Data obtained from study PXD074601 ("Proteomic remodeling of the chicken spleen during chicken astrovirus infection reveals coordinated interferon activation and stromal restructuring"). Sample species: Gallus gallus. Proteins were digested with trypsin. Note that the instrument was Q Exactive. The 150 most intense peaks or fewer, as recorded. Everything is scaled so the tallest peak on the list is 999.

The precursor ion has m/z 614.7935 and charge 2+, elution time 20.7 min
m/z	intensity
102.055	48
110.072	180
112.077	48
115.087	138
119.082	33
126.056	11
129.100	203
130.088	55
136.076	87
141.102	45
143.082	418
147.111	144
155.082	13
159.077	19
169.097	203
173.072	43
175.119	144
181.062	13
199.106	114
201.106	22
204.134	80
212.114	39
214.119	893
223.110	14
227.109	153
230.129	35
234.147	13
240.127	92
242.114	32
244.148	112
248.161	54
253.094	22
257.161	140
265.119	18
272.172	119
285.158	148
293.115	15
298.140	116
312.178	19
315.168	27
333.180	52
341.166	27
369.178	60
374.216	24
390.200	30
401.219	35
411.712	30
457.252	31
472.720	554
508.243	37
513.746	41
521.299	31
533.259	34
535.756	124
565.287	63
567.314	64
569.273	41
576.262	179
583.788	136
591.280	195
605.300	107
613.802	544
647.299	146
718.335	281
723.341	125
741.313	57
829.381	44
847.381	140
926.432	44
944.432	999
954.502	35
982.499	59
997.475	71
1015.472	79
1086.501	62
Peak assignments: 944.432 y10, 214.119 b3, 472.720 y10²⁺, 143.082 b2, 718.335 y8, 169.097 AP internal, 576.262 y6, 285.158 b4, 647.299 y7, 147.111 y1, 257.161 a4, 847.381 y9, 115.087 a2, 298.140 APE internal, 204.134 y2, 1015.472 y11, 1086.501 y12, 369.178 AAPE internal, 130.088 y1-NH3, 333.180 y3, 102.055 imm. E, 141.102 AP-CO internal, 926.432 y10-H2O, 508.243 y11²⁺, 315.168 y3-H2O
Matches:
1. AAAAPEAAGGEEGK (99%)
Formula: C50H81N15O21
Calculated mass: 1227.5731 Da
Cleavages seen: 10 of 13
Organism: Gallus gallus
Neutral mass: 1227.572 Da
Cleavage: one end was not made by the enzyme
Order not shown by the fragments: G9-E11